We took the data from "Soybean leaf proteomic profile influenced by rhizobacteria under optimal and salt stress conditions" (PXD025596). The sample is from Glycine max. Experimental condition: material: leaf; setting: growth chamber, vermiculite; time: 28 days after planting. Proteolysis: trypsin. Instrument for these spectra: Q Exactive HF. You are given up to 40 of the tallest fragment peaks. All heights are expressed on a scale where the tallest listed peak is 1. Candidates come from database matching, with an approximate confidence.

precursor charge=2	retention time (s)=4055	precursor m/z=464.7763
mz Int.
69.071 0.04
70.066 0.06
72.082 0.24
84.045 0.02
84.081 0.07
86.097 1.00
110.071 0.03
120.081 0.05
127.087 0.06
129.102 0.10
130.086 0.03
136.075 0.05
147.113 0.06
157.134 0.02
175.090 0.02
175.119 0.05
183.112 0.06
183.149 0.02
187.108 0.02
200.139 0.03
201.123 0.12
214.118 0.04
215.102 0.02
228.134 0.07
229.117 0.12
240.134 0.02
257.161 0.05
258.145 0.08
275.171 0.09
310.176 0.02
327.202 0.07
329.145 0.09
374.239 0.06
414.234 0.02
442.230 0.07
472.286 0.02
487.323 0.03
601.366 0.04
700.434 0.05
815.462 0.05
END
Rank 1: IDVNLVQK - 99%
Calculated mass: 927.5389 Da
Bond coverage: 7 of 7
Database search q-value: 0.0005
From protein: ATP synthase subunit delta', mitochondrial (LOC100799603, I1KJH7)
Location: 153-160
Organism: Glycine max
Order not shown by the fragments: none
Identified fragments: y1 147.113, y2 275.171, y3 374.239, y4 487.323, y5 601.366, y6 700.434, y7 815.462, b2 229.117, b4 442.230, y1-H2O 129.102, y1-NH3 130.086, y2-H2O 257.161, y2-NH3 258.145, b3-H2O 310.176, a2 201.123, a4 414.234, int DV-CO 187.108, int NL-CO 200.139, int VN 214.118, int DV 215.102, int NL 228.134, int VNL 327.202, int DVN 329.145, imm(V) 72.082, imm(Q-NH3) 84.045, imm(K-NH3) 84.081, imm(L/I) 86.097